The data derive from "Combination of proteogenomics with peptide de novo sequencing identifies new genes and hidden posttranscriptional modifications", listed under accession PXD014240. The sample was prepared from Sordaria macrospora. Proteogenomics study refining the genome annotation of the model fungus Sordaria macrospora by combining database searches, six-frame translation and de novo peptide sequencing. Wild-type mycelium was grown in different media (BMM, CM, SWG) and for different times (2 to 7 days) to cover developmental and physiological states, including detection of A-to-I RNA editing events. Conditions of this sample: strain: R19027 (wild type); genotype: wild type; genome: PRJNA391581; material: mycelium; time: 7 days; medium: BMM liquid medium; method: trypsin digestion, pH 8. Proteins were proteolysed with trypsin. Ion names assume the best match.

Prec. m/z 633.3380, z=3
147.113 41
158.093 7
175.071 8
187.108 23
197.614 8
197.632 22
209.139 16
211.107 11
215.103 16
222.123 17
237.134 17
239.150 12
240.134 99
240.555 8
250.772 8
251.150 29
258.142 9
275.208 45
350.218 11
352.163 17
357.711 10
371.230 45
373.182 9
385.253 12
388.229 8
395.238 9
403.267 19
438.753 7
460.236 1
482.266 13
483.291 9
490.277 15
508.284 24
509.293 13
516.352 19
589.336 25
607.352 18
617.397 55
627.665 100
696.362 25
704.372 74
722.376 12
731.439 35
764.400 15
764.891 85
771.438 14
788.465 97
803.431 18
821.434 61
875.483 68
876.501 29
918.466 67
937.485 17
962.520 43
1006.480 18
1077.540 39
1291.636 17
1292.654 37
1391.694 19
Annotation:
| m/z | ion |
|---|---|
| 147.113 | y1 |
| 275.208 | y2 |
| 403.267 | y3 |
| 516.352 | y4 |
| 617.397 | y5 |
| 731.439 | y6 |
| 788.465 | y7 |
| 875.483 | y8 |
| 962.520 | y9 |
| 1077.540 | y10 |
| 1291.636 | y12 |
| 764.400 | y14++ |
| 258.142 | b2 |
| 371.230 | b3 |
| 508.284 | b4 |
| 607.352 | b5 |
| 722.376 | b6 |
| 385.253 | y3-H2O |
| 357.711 | y6-NH3++ |
| 771.438 | y7-NH3 |
| 240.134 | b2-H2O |
| 490.277 | b4-H2O |
| 589.336 | b5-H2O |
| 704.372 | b6-H2O |
| 803.431 | b7-H2O |
| 918.466 | b8-H2O |
| 460.236 | b8-NH3++ |
| 1006.480 | b9-NH3 |
| 627.665 | prec-NH3+++ |
| 175.071 | SS internal |
| 187.108 | VD-CO internal |
| 209.139 | HV-CO internal |
| 215.103 | VD internal |
| 237.134 | HV internal |
| 251.150 | IH internal |
| 350.218 | IHV internal |
| 352.163 | HVD internal |
Sequence: EKIHVDVDSSGNTLQKK
Assignment confidence: 0.99
Chemical formula: C80H136N24O29; Error: +0.9 ppm; Bonds covered: 15 of 16; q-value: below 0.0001; Source protein: threonine--tRNA ligase (SMACR_03505, A0A8S8ZFC1); Stretches of unproven order: E1-K2